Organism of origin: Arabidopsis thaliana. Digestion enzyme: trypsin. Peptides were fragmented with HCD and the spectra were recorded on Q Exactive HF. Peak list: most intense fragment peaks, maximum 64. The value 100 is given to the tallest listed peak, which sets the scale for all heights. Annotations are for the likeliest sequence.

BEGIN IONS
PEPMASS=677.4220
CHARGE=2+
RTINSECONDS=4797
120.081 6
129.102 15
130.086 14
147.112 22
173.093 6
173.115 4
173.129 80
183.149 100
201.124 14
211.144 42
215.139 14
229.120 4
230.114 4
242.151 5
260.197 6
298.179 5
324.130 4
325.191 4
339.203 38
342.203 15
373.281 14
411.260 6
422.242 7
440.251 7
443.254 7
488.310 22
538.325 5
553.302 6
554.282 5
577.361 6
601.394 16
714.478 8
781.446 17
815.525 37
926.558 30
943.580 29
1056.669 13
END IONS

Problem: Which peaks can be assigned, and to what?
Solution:
m/z 147.112: y1 +K
m/z 260.197: y2 +L
m/z 373.281: y3 +I
m/z 488.310: y4 +D
m/z 601.394: y5 +I
m/z 714.478: y6 +L
m/z 815.525: y7 +T
m/z 943.580: y8 +Q
m/z 1056.669: y9 +L
m/z 577.361: y10++ +P
m/z 201.124: b2 +SL
m/z 298.179: b3 +P
m/z 411.260: b4 +L
m/z 129.102: y1-H2O
m/z 130.086: y1-NH3
m/z 926.558: y8-NH3
m/z 173.129: a2
m/z 183.149: LP-CO internal
m/z 211.144: LP internal
m/z 215.139: TL internal
m/z 229.120: ID internal
m/z 230.114: QT internal
m/z 242.151: LQ internal
m/z 339.203: PLQ internal
m/z 342.203: LID internal
m/z 440.251: PLQT internal
m/z 443.254: TLID internal

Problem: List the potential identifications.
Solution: SLPLQTLIDILK (confidence 99%)

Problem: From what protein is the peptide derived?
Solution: Metacaspase-4 (AMC4, O64517), residues 226 to 237; the same sequence is also encoded elsewhere (other genes: 3).

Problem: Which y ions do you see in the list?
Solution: y1, y2, y3, y4, y5, y6, y7, y8, y9 and y10.

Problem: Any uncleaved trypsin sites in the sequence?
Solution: None present.

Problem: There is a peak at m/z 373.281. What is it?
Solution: That's y3 at m/z 373.281, in other words the last 3 residues (ILK), charge 1+.